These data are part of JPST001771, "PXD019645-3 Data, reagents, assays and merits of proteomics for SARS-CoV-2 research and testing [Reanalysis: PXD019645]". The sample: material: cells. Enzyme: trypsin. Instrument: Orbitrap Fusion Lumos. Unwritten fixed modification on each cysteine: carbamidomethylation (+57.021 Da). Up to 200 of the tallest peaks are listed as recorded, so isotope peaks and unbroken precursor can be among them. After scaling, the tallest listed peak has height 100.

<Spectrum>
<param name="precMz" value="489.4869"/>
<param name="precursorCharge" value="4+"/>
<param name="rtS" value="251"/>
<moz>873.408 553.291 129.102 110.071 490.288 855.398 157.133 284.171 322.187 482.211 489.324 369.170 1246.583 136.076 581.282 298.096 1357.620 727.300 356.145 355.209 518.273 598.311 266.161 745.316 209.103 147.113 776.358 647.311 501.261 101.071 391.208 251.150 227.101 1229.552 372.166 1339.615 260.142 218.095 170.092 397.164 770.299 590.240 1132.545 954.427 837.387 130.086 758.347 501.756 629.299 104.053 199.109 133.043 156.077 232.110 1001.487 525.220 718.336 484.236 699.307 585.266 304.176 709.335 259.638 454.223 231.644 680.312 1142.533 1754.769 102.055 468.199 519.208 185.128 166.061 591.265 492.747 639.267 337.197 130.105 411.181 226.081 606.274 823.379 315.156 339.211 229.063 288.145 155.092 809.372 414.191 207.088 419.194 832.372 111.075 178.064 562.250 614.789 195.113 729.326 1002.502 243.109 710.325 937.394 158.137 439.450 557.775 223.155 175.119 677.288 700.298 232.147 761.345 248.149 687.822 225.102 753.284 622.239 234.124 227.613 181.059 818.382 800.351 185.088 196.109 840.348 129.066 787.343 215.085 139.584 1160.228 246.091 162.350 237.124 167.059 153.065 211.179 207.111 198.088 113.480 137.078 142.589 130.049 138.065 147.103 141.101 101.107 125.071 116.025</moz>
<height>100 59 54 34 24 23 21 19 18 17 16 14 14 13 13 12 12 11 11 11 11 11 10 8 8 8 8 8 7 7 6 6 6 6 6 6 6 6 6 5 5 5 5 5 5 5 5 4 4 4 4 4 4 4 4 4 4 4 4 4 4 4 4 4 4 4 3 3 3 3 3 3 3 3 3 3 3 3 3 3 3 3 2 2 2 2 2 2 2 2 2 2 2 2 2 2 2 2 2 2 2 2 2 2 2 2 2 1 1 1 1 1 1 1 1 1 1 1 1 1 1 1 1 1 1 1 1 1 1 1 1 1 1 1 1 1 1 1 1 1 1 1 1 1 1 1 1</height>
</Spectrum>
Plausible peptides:
1. AIHCVQNMKPEEYAHK, 99%
Modifications: only the fixed ones; Formula: C84H131N25O25S2; Calculated mass: 1953.9189 Da; Precursor mass error: -0.2 ppm; Share of listed intensity explained: 75%; Cleavages seen: 14 of 15; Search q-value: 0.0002; Observed mass: 1953.918 Da; Order taken from the database: A1-I2
Peak annotations:
873.408  y7
553.291  a5
129.102  y1-H2O
110.071  H immonium
855.398  y7-H2O
157.133  a2
284.171  y2
322.187  b3
482.211  b4
1246.583  y10
136.076  Y immonium
581.282  b5
298.096  int(HC)
1357.620  y11-NH3
727.300  int(PEEYAH)
356.145  int(PEE)
355.209  y3
518.273  y4
266.161  y2-H2O
209.103  int(AH)
147.113  y1
776.358  y6
647.311  y5
501.261  y8²⁺
101.071  Q immonium
251.150  int(IH)
227.101  int(PE)
1229.552  y10-NH3
372.166  int(YAH)
260.142  int(MK)
218.095  int(NM-CO)
397.164  int(HCV)
590.240  int(PEEYA)
1132.545  y9
954.427  b8
130.086  y1-NH3
758.347  y6-H2O
629.299  y5-H2O
104.053  M immonium
199.109  int(PE-CO)
133.043  C(cam) immonium
1001.487  y8
525.220  int(HCVQ)
484.236  int(KPEE)
304.176  b3-H2O
709.335  b6
259.638  y4²⁺
454.223  a4
102.055  E immonium
519.208  int(PEEY)
185.128  b2
492.747  y8-NH3²⁺
337.197  y3-H2O
130.105  y1-H2O iso1
411.181  int(IHC)
823.379  b7
315.156  y5-H2O²⁺
111.075  H immonium iso1
614.789  y10-H2O²⁺
243.109  int(QN)
710.325  b12-H2O²⁺
937.394  b8-NH3
158.137  a2 iso1
557.775  y9-H2O²⁺
223.155  int(IH-CO)
232.147  int(MK-CO)
687.822  y11²⁺
246.091  int(NM)
137.078  Y immonium iso1
142.589  y2²⁺
101.107  K immonium